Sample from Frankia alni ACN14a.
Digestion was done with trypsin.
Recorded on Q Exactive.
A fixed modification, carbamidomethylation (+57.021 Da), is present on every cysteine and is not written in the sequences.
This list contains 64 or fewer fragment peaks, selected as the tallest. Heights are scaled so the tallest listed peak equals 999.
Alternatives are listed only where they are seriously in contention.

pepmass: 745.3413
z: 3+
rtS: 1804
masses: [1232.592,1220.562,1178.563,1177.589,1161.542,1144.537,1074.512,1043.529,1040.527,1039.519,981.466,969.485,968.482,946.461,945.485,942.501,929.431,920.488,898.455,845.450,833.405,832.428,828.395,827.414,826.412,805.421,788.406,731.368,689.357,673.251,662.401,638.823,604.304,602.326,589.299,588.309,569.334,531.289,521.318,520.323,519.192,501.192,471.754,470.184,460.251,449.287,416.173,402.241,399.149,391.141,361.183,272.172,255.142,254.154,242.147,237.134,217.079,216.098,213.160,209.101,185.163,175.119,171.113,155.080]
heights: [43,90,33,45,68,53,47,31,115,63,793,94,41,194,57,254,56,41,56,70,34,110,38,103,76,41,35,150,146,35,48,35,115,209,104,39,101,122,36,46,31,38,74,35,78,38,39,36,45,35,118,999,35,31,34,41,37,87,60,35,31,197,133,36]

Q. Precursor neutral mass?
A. 2233.002 Da [(m/z − 1.00728) × 3].

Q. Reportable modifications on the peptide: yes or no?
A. No, none to report.

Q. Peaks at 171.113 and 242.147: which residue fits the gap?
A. Spacing 71.034 -> alanine (A), residue mass 71.037.

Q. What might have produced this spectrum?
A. AVADETASQEASQNTEAAVADR (prob. 99%)

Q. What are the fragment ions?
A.
171.113  b_2
175.119  y_1
242.147  b_3
361.183  y_3
460.251  y_4
531.289  y_5
602.326  y_6
731.368  y_7
929.431  y_9-NH3
946.461  y_9
1074.512  y_10
1161.542  y_11
1232.592  y_12

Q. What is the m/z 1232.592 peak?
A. At m/z 1232.592: y_12, corresponding to the last 12 residues (ASQNTEAAVADR), charge 1+.